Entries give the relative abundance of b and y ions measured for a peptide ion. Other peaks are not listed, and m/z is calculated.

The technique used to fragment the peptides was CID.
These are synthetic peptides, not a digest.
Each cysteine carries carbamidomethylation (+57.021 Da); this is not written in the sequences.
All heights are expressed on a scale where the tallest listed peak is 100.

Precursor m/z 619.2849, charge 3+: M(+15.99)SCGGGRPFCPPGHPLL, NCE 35
235.075 5 b2
240.152 1 y4(2+)
245.186 1 y2
317.190 1 y6(2+)
342.239 14 y3
361.639 2 b7(2+)
365.716 5 y7(2+)
395.105 12 b3
410.165 1 b8(2+)
445.731 2 y8(2+)
452.127 2 b4
479.298 1 y4
483.700 2 b9(2+)
509.148 4 b5
519.266 1 y9(2+)
536.319 1 y5
563.715 13 b10(2+)
566.170 9 b6
567.792 7 y10(2+)
612.241 1 b11(2+)
633.372 4 y6
645.842 2 y11(2+)
660.768 1 b12(2+)
674.353 10 y12(2+)
689.279 2 b13(2+)
702.864 24 y13(2+)
722.271 5 b7
730.425 27 y7
731.375 100 y14(2+)
757.808 34 b14(2+)
811.390 80 y15(2+)
819.324 1 b8
854.906 16 y16(2+)
890.455 2 y8
966.392 1 b9
1037.524 1 y9
1126.423 2 b10
1134.576 1 y10
1377.550 1 b13

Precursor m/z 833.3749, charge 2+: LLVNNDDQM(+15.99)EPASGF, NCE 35
310.140 7 y3
326.244 7 b3
381.177 1 y4
440.287 2 b4
478.230 66 y5
554.330 4 b5
607.272 14 y6
669.357 12 b6
754.308 9 y7
784.384 12 b7
882.366 6 y8
912.442 6 b8
997.393 5 y9
1059.478 16 b9
1112.420 4 y10
1188.520 100 b10
1226.463 4 y11
1285.573 1 b11
1340.506 20 y12
1356.610 19 b12
1439.574 1 y13
1443.642 4 b13
1500.663 1 b14

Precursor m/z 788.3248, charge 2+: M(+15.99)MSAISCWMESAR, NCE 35
246.156 2 y2
279.083 7 b2
333.188 8 y3
366.115 2 b3
390.179 1 y6(2+)
437.152 8 b4
462.231 14 y4
470.194 2 y7(2+)
513.710 2 y8(2+)
550.236 10 b5
570.252 3 y9(2+)
593.271 11 y5
637.268 4 b6
649.287 5 y11(2+)
779.350 100 y6
797.299 2 b7
939.381 15 y7
983.378 4 b8
1026.413 65 y8
1114.419 8 b9
1139.497 21 y9
1210.534 9 y10
1243.461 7 b10
1297.566 20 y11
1330.493 4 b11
1401.531 6 b12
1428.607 4 y12

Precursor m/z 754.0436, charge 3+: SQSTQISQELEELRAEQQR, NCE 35
216.098 2 b2
216.122 2 y3(2+)
303.130 1 b3
303.178 1 y2
316.162 1 y5(2+)
394.212 1 y6(2+)
404.178 1 b4
431.236 1 y3
450.754 1 y7(2+)
515.275 2 y8(2+)
532.236 1 b5
560.279 1 y4
579.797 2 y9(2+)
631.316 1 y5
636.339 2 y10(2+)
645.320 3 b6
700.860 3 y11(2+)
732.352 1 b7
764.889 4 y12(2+)
787.417 1 y6
808.405 22 y13(2+)
815.408 1 b14(2+)
860.411 1 b8
864.947 14 y14(2+)
900.501 1 y7
915.447 1 b16(2+)
928.977 18 y15(2+)
989.453 1 b9
1023.017 100 y17(2+)
1029.544 1 y8
1043.506 1 b18(2+)
1102.537 1 b10
1158.586 1 y9
1231.580 1 b11
1271.670 1 y10
1360.623 1 b12
1400.713 1 y11
1473.707 1 b13
1528.771 1 y12
1615.803 1 y13

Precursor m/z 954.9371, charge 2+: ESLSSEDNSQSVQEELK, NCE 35
330.166 1 b3
389.239 7 y3
417.198 2 b4
504.230 2 b5
518.282 31 y4
581.291 1 y10(2+)
633.273 4 b6
638.804 1 y11(2+)
646.341 97 y5
703.326 1 y12(2+)
745.409 32 y6
746.842 9 y13(2+)
748.300 14 b7
790.358 30 y14(2+)
832.441 100 y7
846.900 37 y15(2+)
862.342 10 b8
890.416 2 y16(2+)
949.375 1 b9
960.500 6 y8
1047.532 48 y9
1077.433 17 b10
1161.575 39 y10
1164.465 5 b11
1263.534 21 b12
1276.602 54 y11
1391.592 14 b13
1405.644 24 y12
1492.676 33 y13
1520.635 10 b14
1579.708 14 y14
1649.677 10 b15
1692.792 1 y15
1762.761 11 b16
1779.824 1 y16

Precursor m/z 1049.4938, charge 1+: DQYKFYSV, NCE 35
368.182 1 y3
407.156 18 b3
515.250 1 y4
535.251 15 b4
643.345 19 y5
682.320 65 b5
806.408 20 y6
845.383 100 b6
932.415 40 b7
934.467 21 y7